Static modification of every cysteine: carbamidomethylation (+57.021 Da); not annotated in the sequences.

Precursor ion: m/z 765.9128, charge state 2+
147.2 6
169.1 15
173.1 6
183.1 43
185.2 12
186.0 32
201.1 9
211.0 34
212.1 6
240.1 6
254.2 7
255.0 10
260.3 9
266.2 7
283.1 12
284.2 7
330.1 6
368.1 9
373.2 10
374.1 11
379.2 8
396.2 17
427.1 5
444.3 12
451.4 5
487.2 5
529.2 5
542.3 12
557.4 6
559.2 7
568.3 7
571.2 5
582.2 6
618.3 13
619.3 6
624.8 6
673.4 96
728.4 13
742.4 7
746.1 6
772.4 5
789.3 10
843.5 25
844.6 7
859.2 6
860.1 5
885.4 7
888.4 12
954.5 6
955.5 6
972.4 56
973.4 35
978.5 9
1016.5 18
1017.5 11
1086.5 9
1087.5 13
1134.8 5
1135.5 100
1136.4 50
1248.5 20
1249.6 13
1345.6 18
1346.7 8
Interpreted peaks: y1+ 147.2; y2+ 260.3; y3+ 373.2; y4+ 444.3; y5+ 557.4; y7+ 728.4; y8+ 843.5; y9+ 972.4; y10+ 1135.5; y10++ 568.3; y11+ 1248.5; y11++ 624.8; y12+ 1345.6; y12++ 673.4; b2+ 186.0; b3+ 283.1; b4+ 396.2; b5+ 559.2; b10+ 1087.5; y9-H2O+ 954.5; b2-NH3+ 169.1; b4-NH3+ 379.2; b5-NH3+ 542.3; a3+ 255.0; a4+ 368.1; y8+ iso1 844.6; y9+ iso1 973.4; y10+ iso1 1136.4; y11+ iso1 1249.6; y12+ iso1 1346.7
Matches:
1. ANPLYEDGNLALLK (confidence 0.99)
Modifications: none; Precursor error: +1.4 ppm; Species: Filifactor alocis; Precursor neutral mass: 1529.811 Da

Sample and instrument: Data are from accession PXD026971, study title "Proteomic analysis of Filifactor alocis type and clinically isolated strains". The analysed material came from Filifactor alocis. Conditions of this sample: material: cells; medium: fastidious anaerobe agar; time: 3 days; extract: tryptic digest (PreOmics iST). The proteins had been digested by trypsin. Peptides were fragmented with HCD and the spectra were recorded on Orbitrap Fusion. Fragments were measured at unit resolution, so match them within 0.5 m/z.